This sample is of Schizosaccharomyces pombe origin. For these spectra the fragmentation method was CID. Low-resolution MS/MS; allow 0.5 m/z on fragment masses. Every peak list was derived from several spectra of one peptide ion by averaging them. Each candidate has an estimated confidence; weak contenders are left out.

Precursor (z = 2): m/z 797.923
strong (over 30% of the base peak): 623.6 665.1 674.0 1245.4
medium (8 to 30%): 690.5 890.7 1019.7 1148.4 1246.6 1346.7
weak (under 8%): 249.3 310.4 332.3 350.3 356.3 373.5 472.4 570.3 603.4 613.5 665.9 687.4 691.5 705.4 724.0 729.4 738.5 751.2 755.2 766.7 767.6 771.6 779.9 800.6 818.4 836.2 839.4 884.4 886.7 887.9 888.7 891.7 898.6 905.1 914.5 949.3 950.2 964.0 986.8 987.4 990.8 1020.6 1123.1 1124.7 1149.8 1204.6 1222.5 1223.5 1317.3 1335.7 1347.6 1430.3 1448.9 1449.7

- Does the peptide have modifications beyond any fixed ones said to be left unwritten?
  Negative.

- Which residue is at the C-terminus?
  K (lysine).

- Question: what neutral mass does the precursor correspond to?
  1593.831 Da, i.e. (m/z − 1.00728) × 2.

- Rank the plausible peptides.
  TFTPEEISSMVLLK, probability 99%

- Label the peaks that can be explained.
  249.3 b2
332.3 b3-H2O
350.3 b3
356.3 y3-NH3
373.5 y3
472.4 y4
603.4 y5
623.6 y11++
665.1 y12-H2O++
674.0 y12++
687.4 b6-H2O
690.5 y6
691.5 y6 iso1
705.4 b6
800.6 b7-H2O
818.4 b7
890.7 y8
891.7 y8 iso1
1019.7 y9
1020.6 y9 iso1
1148.4 y10
1204.6 b11-H2O
1245.4 y11
1246.6 y11 iso1
1335.7 b12
1346.7 y12
1347.6 y12 iso1
1448.9 b13